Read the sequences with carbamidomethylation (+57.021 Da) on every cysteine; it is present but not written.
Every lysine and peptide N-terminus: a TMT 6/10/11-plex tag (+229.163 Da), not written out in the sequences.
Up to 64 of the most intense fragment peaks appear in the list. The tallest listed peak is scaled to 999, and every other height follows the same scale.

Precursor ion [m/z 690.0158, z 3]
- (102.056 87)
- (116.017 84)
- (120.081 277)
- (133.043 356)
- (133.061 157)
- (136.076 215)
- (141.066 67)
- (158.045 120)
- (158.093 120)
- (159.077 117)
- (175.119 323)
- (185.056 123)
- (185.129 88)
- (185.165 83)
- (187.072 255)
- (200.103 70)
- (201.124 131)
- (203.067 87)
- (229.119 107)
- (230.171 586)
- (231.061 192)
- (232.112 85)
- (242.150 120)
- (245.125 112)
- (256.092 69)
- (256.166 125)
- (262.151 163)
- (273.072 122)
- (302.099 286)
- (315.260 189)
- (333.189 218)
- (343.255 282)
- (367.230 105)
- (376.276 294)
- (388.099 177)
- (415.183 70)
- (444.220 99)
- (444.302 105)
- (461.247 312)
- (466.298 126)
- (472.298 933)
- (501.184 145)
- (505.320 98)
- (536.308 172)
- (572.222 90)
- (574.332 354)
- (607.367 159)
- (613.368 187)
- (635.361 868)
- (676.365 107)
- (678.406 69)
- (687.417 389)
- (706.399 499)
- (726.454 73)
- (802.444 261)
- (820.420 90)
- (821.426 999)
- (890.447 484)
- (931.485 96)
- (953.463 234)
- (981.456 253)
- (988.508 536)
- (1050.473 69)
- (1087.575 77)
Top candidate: IEYADCVGEDLLQASR, probability 0.99
Modifications: only the fixed ones; Theoretical neutral mass: 2067.0146 Da; Backbone bonds with an ion: 15 of 15; Protein match: Ribosome-releasing factor 2, mitochondrial (Gfm2, Q8R2Q4); Protein positions: 606-621; Precursor neutral mass: 2067.026 Da; Order not fixed by the main ion series: none
Assignments: 175.119 [y(1)], 262.151 [y(2)], 333.189 [y(3)], 461.247 [y(4)], 574.332 [y(5)], 687.417 [y(6)], 802.444 [y(7)], 931.485 [y(8)], 988.508 [y(9)], 1087.575 [y(10)], 343.255 [b(1)], 472.298 [b(2)], 635.361 [b(3)], 706.399 [b(4)], 821.426 [b(5)], 981.456 [b(6)], 158.093 [y(1)-NH3], 245.125 [y(2)-NH3], 444.220 [y(4)-NH3], 315.260 [a(1)], 444.302 [a(2)], 607.367 [a(3)], 678.406 [a(4)], 953.463 [a(6)], 141.066 [AS-H2O internal], 159.077 [AS internal], 187.072 [AD internal], 200.103 [QA internal], 201.124 [DL-CO internal], 229.119 [DL internal], 242.150 [LQ internal], 302.099 [GED internal], 415.183 [GEDL internal], 102.056 [imm. E], 133.043 [imm. C(cam)], 136.076 [imm. Y], 230.171 [intact tag]

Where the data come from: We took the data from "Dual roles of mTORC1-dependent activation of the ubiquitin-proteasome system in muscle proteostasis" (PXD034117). The analysed material came from Mus musculus. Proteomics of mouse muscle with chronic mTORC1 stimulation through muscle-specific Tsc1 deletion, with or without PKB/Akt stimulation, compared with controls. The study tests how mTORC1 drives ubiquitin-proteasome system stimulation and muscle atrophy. Experimental condition: material: skeletal muscle. Proteolytic enzyme: trypsin. These spectra were measured on Q Exactive HF.